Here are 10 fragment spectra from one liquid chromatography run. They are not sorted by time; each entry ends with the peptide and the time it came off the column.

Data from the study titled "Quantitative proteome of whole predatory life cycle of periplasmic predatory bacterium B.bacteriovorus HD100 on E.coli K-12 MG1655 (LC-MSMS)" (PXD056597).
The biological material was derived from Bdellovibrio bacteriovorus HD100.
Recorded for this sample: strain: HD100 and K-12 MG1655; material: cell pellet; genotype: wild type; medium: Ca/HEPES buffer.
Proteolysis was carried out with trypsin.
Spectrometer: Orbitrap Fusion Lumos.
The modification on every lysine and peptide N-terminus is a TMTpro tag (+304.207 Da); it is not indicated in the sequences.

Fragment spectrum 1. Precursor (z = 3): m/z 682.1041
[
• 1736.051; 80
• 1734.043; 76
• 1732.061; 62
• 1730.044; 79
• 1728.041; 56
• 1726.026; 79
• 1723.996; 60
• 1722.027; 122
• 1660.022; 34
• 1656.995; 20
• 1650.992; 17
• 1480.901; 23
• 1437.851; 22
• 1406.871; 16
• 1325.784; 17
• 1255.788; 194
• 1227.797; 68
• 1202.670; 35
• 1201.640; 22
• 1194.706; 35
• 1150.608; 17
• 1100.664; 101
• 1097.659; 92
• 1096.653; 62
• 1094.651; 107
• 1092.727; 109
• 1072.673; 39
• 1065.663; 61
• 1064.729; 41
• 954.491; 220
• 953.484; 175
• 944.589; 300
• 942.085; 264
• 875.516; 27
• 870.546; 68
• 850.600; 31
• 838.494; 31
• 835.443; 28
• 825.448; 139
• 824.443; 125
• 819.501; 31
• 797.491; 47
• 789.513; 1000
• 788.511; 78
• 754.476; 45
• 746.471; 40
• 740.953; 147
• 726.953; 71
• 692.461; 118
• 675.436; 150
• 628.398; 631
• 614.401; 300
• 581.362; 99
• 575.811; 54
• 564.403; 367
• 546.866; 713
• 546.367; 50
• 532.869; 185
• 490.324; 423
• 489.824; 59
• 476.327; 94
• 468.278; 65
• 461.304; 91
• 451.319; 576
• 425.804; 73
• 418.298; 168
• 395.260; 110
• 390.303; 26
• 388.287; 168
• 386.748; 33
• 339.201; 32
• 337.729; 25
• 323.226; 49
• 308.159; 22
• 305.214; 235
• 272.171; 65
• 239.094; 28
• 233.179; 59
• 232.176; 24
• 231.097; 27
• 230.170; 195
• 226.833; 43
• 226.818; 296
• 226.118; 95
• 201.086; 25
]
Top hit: LKELYPQLK, 99%
Explained peaks: int. PQ = 226.118, tag ion = 305.214, int. PQL = 339.201, y4-NH3++ = 386.748, a1 = 390.303, y4++ = 395.260, b1 = 418.298, b2++ = 425.804, y1 = 451.319, y5-NH3++ = 468.278, b3++ = 490.324, b4++ = 546.866, y2 = 564.403, b5++ = 628.398, y3-NH3 = 675.436, y3 = 692.461, b7++ = 740.953, y4 = 789.513, b8++ = 797.491, int. KELY = 838.494, b2 = 850.600, a4 = 1064.729, y6 = 1065.663, b4 = 1092.727, y7 = 1194.706, a5 = 1227.797, b5 = 1255.788, b7 = 1480.901
Eluted at 72.6 min

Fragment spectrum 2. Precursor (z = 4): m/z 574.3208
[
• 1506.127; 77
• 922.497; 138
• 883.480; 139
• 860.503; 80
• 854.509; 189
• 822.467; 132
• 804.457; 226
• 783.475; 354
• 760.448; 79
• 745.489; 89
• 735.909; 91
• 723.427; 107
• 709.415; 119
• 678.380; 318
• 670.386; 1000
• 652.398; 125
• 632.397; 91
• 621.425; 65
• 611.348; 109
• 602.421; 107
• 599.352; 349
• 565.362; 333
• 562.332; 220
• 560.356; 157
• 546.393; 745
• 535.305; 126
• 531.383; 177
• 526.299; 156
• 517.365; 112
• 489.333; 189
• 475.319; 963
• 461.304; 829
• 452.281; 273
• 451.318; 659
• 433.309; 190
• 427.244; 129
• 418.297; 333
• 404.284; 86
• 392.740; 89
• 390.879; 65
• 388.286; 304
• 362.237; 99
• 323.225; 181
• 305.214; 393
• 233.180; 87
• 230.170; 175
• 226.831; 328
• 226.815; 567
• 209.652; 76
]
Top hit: FFALANTVATASSGSNK, 99%
Explained peaks: tag ion = 305.214, y1-H2O = 433.309, y1 = 451.318, b1 = 452.281, y2 = 565.362, b2 = 599.352, y3 = 652.398, b3 = 670.386, y4 = 709.415, b4 = 783.475, b5 = 854.509, y6 = 883.480
Eluted at 85.4 min

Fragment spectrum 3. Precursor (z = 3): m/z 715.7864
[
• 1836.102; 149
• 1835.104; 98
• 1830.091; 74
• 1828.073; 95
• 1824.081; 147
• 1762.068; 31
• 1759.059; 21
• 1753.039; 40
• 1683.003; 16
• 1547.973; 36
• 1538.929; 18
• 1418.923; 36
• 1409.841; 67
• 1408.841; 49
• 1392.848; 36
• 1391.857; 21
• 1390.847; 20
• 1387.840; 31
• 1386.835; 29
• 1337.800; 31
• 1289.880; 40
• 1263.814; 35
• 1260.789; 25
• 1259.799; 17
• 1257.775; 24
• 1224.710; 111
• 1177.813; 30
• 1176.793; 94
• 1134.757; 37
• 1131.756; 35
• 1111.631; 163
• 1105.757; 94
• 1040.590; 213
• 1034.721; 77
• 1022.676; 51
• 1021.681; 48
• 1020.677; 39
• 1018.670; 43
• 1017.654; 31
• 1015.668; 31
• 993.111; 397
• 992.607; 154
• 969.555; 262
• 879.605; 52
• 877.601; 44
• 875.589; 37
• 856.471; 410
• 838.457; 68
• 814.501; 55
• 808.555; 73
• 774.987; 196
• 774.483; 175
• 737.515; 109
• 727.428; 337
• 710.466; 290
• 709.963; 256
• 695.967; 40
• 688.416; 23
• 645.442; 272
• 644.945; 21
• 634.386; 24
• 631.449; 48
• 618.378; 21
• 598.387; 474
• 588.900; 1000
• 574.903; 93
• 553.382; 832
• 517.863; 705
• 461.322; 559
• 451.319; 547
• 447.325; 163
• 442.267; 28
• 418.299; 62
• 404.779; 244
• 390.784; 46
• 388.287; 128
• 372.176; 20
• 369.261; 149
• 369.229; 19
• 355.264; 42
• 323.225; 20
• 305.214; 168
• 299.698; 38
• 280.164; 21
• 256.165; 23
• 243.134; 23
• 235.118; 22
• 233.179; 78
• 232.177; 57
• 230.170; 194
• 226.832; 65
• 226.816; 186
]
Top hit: KALLAALEEFK, 99%
Explained peaks: int. LE = 243.134, int. LAA = 256.165, y2++ = 299.698, tag ion = 305.214, b1++ = 369.261, int. LEE = 372.176, b2++ = 404.779, y1 = 451.319, b3++ = 461.322, b4++ = 517.863, b5++ = 553.382, b6++ = 588.900, y2 = 598.387, b7++ = 645.442, b8++ = 709.963, b8++ isotope = 710.466, y3 = 727.428, b1 = 737.515, b9++ = 774.483, b9++ isotope = 774.987, b2 = 808.555, y4-H2O = 838.457, y4 = 856.471, y5 = 969.555, b4 = 1034.721, y6 = 1040.590, b5 = 1105.757, y7 = 1111.631, b6 = 1176.793, y8 = 1224.710, b7 = 1289.880, y9 = 1337.800, y10 = 1408.841, y10 isotope = 1409.841, b8 = 1418.923, b9 = 1547.973
Eluted at 88.8 min

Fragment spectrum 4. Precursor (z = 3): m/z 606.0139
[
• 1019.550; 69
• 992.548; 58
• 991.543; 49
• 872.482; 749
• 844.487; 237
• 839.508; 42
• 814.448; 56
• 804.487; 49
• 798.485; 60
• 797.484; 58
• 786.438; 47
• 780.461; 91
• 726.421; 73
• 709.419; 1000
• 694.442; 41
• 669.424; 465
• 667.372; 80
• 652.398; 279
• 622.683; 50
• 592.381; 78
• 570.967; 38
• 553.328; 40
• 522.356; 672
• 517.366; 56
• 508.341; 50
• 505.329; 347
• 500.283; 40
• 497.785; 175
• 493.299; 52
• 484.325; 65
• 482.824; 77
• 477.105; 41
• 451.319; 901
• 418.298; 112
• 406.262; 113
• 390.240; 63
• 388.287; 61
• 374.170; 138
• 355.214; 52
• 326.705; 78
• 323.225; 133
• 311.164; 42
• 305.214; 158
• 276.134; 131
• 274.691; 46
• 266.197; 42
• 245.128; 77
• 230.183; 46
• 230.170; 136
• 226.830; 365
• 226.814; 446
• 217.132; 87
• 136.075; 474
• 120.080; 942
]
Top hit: TVFGYFQFAK, 99%
Explained peaks: imm F = 120.080, imm Y = 136.075, int. FQ = 276.134, tag ion = 305.214, y3-NH3++ = 326.705, b1 = 406.262, y1 = 451.319, b2 = 505.329, y2 = 522.356, b3 = 652.398, y3 = 669.424, b4 = 709.419, y4-NH3 = 780.461, y4 = 797.484, a5 = 844.487, b5 = 872.482, b6 = 1019.550
Eluted at 87.7 min

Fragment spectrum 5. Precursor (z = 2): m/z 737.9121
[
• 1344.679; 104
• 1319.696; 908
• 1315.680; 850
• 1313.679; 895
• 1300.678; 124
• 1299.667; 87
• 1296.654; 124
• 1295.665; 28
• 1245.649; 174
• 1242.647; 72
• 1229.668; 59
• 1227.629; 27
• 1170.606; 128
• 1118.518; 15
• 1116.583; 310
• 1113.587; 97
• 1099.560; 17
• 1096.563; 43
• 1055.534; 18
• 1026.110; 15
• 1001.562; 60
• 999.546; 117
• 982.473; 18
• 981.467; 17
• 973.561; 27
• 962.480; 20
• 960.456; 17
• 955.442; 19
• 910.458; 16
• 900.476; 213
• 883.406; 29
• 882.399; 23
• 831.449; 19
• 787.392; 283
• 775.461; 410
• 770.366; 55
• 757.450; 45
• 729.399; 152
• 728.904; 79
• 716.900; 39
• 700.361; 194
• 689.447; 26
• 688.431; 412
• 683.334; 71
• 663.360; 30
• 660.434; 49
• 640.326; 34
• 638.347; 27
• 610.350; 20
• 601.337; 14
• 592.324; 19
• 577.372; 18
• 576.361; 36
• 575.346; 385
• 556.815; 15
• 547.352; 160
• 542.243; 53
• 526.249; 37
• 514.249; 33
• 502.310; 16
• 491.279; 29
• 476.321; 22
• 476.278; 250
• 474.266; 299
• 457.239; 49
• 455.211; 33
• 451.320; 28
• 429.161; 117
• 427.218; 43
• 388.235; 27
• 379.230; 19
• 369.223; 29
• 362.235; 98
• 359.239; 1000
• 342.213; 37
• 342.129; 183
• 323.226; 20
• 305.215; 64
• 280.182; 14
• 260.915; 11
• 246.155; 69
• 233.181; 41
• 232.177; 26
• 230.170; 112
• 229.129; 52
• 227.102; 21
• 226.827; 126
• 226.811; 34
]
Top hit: GNVISPEDIAR, 99%
Explained peaks: int. PE = 227.102, y2-NH3 = 229.129, y2 = 246.155, tag ion = 305.215, int. PED = 342.129, y3-NH3 = 342.213, y3 = 359.239, b1 = 362.235, int. ISPE = 427.218, int. SPED = 429.161, int. PEDI = 455.211, y4-NH3 = 457.239, y4 = 474.266, b2 = 476.278, int. PEDIA = 526.249, a3 = 547.352, b3 = 575.346, a4 = 660.434, y6-NH3 = 683.334, b4 = 688.431, y6 = 700.361, precursor-H2O++ = 728.904, precursor-NH3++ = 729.399, b5-H2O = 757.450, y7-NH3 = 770.366, b5 = 775.461, y7 = 787.392, y8 = 900.476, a7 = 973.561, y9 = 999.546, b7 = 1001.562, y10-NH3 = 1096.563, b8-NH3 = 1099.560, y10 = 1113.587, b8 = 1116.583, b9 = 1229.668
Eluted at 57.2 min

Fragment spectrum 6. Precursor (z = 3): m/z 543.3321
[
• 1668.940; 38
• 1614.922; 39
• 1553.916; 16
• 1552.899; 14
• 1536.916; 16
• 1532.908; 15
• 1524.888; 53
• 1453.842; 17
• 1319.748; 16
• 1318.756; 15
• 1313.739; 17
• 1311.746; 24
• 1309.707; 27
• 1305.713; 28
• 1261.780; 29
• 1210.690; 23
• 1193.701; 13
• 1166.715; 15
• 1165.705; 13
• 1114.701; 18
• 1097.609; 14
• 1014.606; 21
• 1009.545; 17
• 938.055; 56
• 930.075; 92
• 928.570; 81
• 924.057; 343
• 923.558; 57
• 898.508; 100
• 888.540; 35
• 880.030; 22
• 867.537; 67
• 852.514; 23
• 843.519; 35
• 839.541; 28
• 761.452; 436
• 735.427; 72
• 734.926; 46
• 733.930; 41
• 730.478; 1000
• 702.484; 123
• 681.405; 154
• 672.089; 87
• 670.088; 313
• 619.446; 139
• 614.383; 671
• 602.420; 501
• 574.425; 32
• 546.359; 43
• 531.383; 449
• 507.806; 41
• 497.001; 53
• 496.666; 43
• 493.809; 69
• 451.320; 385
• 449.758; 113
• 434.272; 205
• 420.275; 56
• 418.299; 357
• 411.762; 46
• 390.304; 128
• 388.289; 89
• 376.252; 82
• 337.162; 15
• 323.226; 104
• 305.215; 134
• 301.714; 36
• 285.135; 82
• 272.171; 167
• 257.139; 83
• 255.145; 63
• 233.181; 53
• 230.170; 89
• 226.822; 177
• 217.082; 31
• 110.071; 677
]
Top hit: ILAQHFYK, 99%
Explained peaks: imm H = 110.071, int. HF-CO = 257.139, int. HF = 285.135, tag ion = 305.215, int. AQH = 337.162, a1 = 390.304, b1 = 418.299, b5++ = 434.272, y4++ = 449.758, y1 = 451.320, b6++ = 507.806, b2 = 531.383, a3 = 574.425, b3 = 602.420, y2 = 614.383, a4 = 702.484, b4 = 730.478, y3 = 761.452, a5 = 839.541, b5 = 867.537, y4 = 898.508, y5-NH3 = 1009.545, b6 = 1014.606, y6 = 1097.609, y7 = 1210.690
Eluted at 65.6 min

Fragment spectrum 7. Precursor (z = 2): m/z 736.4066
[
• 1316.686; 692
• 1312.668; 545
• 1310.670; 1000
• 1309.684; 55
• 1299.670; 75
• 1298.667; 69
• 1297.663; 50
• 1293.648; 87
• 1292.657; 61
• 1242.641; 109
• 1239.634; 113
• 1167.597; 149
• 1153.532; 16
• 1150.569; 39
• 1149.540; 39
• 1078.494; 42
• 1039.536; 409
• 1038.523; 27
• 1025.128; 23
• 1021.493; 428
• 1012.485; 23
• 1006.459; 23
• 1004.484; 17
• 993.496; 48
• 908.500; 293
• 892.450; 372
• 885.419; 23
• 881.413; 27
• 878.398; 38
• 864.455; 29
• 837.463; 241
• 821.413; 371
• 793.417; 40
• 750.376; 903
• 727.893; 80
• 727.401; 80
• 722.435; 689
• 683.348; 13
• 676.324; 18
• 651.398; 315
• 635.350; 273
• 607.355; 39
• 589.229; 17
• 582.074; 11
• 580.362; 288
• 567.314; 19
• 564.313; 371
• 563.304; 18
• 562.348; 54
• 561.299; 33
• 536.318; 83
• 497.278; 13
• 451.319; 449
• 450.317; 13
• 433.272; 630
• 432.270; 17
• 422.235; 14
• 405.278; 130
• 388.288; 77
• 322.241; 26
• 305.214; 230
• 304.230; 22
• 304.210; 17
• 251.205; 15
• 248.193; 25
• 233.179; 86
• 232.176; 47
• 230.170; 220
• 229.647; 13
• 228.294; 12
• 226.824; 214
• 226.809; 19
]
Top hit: QMADAAEK, 99%
Explained peaks: tag ion = 305.214, a1 = 405.278, b1 = 433.272, y1 = 451.319, a2 = 536.318, y2-H2O = 562.348, b2 = 564.313, y2 = 580.362, a3 = 607.355, b3 = 635.350, y3 = 651.398, y4 = 722.435, precursor-H2O++ = 727.401, precursor-NH3++ = 727.893, b4 = 750.376, a5 = 793.417, b5 = 821.413, y5 = 837.463, a6 = 864.455, b6 = 892.450, y6 = 908.500, a7 = 993.496, b7 = 1021.493, y7 = 1039.536
Eluted at 42.9 min

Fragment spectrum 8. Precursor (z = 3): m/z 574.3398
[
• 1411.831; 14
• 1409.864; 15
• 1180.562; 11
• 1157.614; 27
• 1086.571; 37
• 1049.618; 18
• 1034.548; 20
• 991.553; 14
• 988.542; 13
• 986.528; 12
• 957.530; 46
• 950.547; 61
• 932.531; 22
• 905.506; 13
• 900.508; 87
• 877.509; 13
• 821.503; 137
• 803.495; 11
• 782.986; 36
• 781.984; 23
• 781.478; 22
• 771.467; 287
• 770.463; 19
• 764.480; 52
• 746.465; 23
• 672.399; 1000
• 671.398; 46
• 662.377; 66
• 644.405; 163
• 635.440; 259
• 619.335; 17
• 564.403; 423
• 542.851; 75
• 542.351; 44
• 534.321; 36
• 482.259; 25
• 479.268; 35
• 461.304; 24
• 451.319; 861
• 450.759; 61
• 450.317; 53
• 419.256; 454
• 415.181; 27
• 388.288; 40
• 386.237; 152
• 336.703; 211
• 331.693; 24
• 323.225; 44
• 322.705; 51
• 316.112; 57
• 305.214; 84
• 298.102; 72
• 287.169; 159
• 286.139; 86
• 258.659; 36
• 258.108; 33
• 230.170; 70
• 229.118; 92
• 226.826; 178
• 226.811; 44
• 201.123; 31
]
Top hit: NPGVVEGEAIK, 99%
Explained peaks: int. VE-CO = 201.123, int. VE = 229.118, int. GEA = 258.108, int. VEG = 286.139, int. EGE-H2O = 298.102, tag ion = 305.214, int. EGE = 316.112, int. VEGE = 415.181, b1 = 419.256, y1 = 451.319, int. PGVVE = 482.259, y2 = 564.403, y3 = 635.440, a4 = 644.405, b4 = 672.399, y4-H2O = 746.465, y4 = 764.480, b5 = 771.467, y5-H2O = 803.495, y5 = 821.503, b6 = 900.508, y6-H2O = 932.531, y6 = 950.547, b7 = 957.530, y7 = 1049.618, b8 = 1086.571, b9 = 1157.614
Eluted at 55.6 min

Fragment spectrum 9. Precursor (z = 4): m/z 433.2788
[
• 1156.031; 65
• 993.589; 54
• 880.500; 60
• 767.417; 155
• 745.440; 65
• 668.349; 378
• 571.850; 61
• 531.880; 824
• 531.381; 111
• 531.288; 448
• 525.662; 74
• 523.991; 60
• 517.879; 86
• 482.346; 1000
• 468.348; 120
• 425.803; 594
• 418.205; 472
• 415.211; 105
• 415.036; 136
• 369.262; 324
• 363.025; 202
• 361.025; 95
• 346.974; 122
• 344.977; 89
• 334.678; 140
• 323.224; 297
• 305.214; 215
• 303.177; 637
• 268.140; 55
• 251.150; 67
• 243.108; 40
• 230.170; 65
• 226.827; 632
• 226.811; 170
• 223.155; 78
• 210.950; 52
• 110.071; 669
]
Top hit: KLLVHIDGAR, 99%
Explained peaks: imm H = 110.071, int. HI-CO = 223.155, int. HI = 251.150, y3 = 303.177, tag ion = 305.214, y6++ = 334.678, b1++ = 369.262, y4 = 418.205, b2++ = 425.803, b3++ = 482.346, y5 = 531.288, b4++ = 531.880, y6 = 668.349, y7 = 767.417, y8 = 880.500, y9 = 993.589
Eluted at 56.5 min

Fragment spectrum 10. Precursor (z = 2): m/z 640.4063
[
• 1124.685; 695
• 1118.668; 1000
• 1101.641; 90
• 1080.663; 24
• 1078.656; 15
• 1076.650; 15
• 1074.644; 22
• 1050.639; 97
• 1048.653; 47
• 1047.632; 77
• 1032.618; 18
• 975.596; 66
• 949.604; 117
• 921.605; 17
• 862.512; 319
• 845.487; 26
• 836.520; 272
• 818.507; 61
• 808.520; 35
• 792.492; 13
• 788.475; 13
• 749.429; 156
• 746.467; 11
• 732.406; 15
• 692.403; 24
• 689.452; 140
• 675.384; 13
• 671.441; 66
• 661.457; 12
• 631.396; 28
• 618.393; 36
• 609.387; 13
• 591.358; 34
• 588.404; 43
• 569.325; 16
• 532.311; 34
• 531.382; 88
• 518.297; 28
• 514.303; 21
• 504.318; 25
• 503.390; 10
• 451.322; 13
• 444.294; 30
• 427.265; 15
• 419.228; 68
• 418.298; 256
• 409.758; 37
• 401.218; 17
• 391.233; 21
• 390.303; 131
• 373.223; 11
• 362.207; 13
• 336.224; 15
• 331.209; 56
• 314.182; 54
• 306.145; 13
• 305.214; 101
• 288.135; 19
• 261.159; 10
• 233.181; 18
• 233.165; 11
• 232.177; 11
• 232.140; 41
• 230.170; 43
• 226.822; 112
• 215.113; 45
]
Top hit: IIGTFIVGR, 99%
Explained peaks: y2-NH3 = 215.113, y2 = 232.140, int. FI-CO = 233.165, int. FI = 261.159, int. GTF-H2O = 288.135, tag ion = 305.214, int. GTF = 306.145, y3-NH3 = 314.182, y3 = 331.209, int. TFI = 362.207, a1 = 390.303, b1 = 418.298, int. IGTF = 419.228, y4-NH3 = 427.265, y4 = 444.294, a2 = 503.390, b2 = 531.382, b3 = 588.404, y5 = 591.358, precursor-H2O++ = 631.396, a4 = 661.457, b4-H2O = 671.441, y6-NH3 = 675.384, b4 = 689.452, y6 = 692.403, y7-NH3 = 732.406, y7 = 749.429, a5 = 808.520, b5-H2O = 818.507, b5 = 836.520, y8-NH3 = 845.487, y8 = 862.512, a6 = 921.605, b6 = 949.604
Eluted at 82.7 min